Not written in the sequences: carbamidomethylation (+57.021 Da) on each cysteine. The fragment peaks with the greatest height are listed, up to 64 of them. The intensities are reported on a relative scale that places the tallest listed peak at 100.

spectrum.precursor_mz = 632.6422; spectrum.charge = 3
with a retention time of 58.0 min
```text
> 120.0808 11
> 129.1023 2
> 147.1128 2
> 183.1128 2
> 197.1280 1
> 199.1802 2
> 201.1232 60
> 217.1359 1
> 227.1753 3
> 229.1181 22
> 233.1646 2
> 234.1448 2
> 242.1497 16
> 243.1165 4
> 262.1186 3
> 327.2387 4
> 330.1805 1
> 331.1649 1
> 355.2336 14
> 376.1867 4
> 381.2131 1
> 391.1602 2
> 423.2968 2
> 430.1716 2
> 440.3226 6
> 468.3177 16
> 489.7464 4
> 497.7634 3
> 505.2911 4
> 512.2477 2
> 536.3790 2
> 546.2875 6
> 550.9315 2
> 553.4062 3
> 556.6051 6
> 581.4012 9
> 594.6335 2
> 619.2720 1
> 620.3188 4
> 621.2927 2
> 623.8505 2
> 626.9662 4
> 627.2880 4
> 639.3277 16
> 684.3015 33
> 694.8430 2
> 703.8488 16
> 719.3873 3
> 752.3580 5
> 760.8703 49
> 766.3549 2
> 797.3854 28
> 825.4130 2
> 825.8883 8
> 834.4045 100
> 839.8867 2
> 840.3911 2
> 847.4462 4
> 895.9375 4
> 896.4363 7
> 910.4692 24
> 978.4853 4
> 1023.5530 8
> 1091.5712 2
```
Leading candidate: DLFNEWLMQVDARMK [0.99]
Mods: none | Precursor mass error: -1.2 ppm | Backbone bonds with an ion: 11 of 14 | Observed mass: 1894.905 Da
Peak assignments:
120.0808,immonium F
129.1023,y1-H2O+
147.1128,y1+
201.1232,a2+
229.1181,b2+
262.1186,int FN
376.1867,b3+
391.1602,int FNE
430.1716,int NEW
489.7464,y8++
505.2911,y4+
546.2875,y9++
556.6051,y13+++
619.2720,b5+
620.3188,y5+
626.9662,parent-NH3+++
639.3277,y10++
694.8430,y11-H2O++
703.8488,y11++
719.3873,y6+
752.3580,y12-NH3++
760.8703,y12++
825.8883,y13-NH3++
834.4045,y13++
847.4462,y7+
978.4853,y8+
1091.5712,y9+

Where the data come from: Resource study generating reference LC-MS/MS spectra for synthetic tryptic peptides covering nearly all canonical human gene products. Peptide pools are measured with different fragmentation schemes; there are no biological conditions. The sample: run type: standard. Tandem mass spectra were obtained by HCD. Source: synthetic peptides.